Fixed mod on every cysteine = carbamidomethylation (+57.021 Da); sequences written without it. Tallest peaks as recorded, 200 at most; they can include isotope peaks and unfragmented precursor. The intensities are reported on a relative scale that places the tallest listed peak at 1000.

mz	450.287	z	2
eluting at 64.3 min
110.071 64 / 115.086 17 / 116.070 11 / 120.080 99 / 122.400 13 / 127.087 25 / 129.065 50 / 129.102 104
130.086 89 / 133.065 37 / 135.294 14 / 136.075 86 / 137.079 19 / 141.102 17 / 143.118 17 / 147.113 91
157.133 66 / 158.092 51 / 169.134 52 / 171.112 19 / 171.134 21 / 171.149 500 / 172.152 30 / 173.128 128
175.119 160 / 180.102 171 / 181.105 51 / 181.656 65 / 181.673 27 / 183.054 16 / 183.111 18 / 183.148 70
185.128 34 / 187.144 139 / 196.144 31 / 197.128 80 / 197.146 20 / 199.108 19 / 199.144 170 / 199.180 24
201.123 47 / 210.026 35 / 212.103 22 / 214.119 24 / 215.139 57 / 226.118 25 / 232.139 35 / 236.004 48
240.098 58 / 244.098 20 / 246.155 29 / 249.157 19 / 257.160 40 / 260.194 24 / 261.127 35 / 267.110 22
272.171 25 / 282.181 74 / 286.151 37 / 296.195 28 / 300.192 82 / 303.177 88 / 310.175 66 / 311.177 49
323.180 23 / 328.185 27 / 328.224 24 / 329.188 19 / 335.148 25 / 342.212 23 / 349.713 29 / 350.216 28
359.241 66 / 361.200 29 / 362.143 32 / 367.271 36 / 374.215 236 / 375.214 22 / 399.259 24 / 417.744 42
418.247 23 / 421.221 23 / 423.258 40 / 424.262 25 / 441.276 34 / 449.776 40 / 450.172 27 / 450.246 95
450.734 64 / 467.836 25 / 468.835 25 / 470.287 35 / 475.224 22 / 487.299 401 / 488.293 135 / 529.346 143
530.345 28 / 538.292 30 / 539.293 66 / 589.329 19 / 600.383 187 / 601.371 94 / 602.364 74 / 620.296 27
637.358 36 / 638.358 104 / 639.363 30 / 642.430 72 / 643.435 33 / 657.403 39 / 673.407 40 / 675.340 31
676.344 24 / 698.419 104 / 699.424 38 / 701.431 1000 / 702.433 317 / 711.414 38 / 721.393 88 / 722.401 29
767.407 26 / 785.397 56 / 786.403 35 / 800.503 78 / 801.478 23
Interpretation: VVTLLAAGR
P(correct): 0.99
Calculated mass: 898.5600 Da; Matched intensity: 50%; From protein: Triple specificity protein phosphatase PtpB (ptpB, I6WXK4); Location: 146-154; Neutral mass: 898.559 Da; Order taken from the database: none
Ions assigned: AG internal (129.065), LA-CO internal (157.133), y1-NH3 (158.092), a2 (171.149), a2 M+1 (172.152), VT-CO internal (173.128), y1 (175.119), LA internal (185.128), TL-CO internal (187.144), TL-H2O internal (197.128), b2 (199.144), VT internal (201.123), TL internal (215.139), y2 (232.139), b3-H2O (282.181), y3-NH3 (286.151), b3 (300.192), y3 (303.177), TLL internal (328.224), y7-H2O^2+ (342.212), y4 (374.215), y4 M+1 (375.214), TLLA internal (399.259), y5 (487.299), y6 (600.383), y7 (701.431), y7 M+1 (702.433), y8 (800.503)

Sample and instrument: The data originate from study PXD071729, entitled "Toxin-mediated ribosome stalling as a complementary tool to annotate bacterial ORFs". The biological material was derived from Mycobacterium tuberculosis H37Rv. Protein cleavage by trypsin. Measured on Orbitrap Eclipse.